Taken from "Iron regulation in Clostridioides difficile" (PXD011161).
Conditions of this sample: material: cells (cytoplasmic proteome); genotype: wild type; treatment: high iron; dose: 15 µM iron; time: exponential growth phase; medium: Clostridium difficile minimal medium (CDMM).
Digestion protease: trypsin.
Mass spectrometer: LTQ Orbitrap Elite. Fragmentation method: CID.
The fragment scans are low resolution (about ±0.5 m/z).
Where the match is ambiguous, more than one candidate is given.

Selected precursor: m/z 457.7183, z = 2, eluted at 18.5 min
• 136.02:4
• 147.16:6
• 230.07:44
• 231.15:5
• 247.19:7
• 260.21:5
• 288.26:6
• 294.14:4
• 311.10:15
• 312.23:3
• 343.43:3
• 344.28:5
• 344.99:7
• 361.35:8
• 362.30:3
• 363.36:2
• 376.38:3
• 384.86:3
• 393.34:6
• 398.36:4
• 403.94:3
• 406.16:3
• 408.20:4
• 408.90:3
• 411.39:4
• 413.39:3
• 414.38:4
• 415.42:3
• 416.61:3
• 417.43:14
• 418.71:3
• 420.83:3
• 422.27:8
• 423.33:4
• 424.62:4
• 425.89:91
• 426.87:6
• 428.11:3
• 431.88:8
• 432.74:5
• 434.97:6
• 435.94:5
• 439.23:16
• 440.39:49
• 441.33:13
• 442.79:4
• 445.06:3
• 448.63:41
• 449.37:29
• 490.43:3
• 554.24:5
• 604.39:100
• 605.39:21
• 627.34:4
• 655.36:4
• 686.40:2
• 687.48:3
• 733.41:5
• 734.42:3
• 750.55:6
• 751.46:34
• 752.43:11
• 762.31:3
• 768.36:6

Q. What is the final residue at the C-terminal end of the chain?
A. K, lysine.

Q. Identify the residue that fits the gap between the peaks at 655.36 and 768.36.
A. Spacing 113.00 -> leucine or isoleucine (L/I), residue mass 113.08.

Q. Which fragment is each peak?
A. 147.16 (y1 +K), 260.21 (y2 +I), 361.35 (y3 +T), 490.43 (y4 +E), 604.39 (y5 +N), 751.46 (y6 +M[Oxidation]), 311.10 (b2 +YM[Oxidation]), 554.24 (b4 +NE), 655.36 (b5 +T), 768.36 (b6 +I), 344.28 (y3-17), 733.41 (y6-18), 408.20 (b3-17), 448.63 (p-18^2), 605.39 (y5 M+1), 752.43 (y6 M+1)

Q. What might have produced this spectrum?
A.
1. YM[Oxidation]NETIK [confident, 99%]